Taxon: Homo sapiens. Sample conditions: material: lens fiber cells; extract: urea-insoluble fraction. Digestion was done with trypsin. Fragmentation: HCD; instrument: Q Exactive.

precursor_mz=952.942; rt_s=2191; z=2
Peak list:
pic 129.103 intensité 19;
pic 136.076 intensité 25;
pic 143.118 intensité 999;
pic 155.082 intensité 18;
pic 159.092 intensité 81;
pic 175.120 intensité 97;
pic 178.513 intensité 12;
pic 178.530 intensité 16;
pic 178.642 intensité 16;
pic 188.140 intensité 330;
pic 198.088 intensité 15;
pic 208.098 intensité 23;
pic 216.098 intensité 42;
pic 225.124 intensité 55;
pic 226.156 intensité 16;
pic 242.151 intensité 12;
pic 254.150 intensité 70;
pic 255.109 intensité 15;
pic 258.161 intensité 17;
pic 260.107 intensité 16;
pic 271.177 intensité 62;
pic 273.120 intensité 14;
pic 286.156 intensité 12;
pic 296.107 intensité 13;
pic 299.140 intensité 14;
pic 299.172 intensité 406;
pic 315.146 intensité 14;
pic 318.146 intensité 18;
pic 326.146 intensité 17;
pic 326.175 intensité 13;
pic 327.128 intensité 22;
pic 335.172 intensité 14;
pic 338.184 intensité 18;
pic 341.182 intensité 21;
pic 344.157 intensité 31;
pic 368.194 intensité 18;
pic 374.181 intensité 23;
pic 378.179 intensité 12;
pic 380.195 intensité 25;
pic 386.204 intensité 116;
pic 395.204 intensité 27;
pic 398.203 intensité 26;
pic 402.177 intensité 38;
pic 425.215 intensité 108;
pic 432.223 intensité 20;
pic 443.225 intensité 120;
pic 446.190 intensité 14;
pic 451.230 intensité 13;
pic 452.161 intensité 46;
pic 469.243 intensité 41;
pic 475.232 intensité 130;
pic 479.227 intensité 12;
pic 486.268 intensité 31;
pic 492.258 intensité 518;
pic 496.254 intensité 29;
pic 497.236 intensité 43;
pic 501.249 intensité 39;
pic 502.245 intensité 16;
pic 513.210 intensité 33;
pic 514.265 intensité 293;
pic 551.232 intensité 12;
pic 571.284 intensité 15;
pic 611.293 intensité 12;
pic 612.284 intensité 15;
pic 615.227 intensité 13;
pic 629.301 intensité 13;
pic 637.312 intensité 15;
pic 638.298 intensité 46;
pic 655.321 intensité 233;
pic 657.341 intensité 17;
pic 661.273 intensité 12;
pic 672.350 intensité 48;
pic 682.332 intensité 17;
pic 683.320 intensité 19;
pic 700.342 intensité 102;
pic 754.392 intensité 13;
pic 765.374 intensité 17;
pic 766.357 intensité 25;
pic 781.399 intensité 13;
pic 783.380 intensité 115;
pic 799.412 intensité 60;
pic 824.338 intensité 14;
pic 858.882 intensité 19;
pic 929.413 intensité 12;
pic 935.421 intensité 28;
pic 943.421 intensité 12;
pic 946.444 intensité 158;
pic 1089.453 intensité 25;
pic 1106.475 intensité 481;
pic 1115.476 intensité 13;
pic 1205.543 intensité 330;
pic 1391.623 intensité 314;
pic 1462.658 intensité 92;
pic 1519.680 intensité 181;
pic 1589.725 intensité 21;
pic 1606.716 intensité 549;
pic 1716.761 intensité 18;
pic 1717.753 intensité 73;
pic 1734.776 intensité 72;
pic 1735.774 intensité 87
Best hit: (cam)-IQSGAWVC(cam)YQYPGYR
Reliability: 80%
Other possibilities: other 20%
Neutral mass: 1903.869 Da
Fragment annotation:
- a1, 143.118
- y13, 1606.716
- y4, 492.258
- y8, 1106.475
- b2, 299.172
- y9, 1205.543
- y10, 1391.623
- b5, 514.265
- y5, 655.321
- y12, 1519.680
- y7, 946.444
- y4-NH3, 475.232
- b4, 443.225
- b3, 386.204
- y6, 783.380
- b4-H2O, 425.215
- b6, 700.342
- y1, 175.120
- y11, 1462.658
- y14 13C, 1735.774
- Imm-W, 159.092
- y14-NH3, 1717.753
- y14, 1734.776
- a2, 271.177
- b7, 799.412
- a6, 672.350
- y5-NH3, 638.298
- int(C(cam)YQ), 452.161
- b5-NH3, 497.236
- int(QS), 216.098
- int(SGAW), 402.177
- a5, 486.268
- int(QSGA), 344.157
- b5-H2O, 496.254
- y3, 395.204
- Imm-Y, 136.076
- y6-NH3, 766.357
- y8-NH3, 1089.453
- y14-H2O(2+), 858.882
- b6-NH3, 683.320
- b3-H2O, 368.194
- y14-H2O, 1716.761
- int(YPG), 318.146
- y2, 338.184
- int(PG), 155.082
- b6-H2O, 682.332
- int(WV-CO), 258.161
- int(VC(cam)), 260.107
- int(QS-H2O), 198.088
- int(QSG-H2O), 255.109
- int(QSG), 273.120
- int(WVC(cam)), 446.190
- int(GAW), 315.146
- int(C(cam)YQY), 615.227
- b7-H2O, 781.399
- int(WV), 286.156
- y7-NH3, 929.413
- y3-NH3, 378.179
- int(VC(cam)YQ), 551.232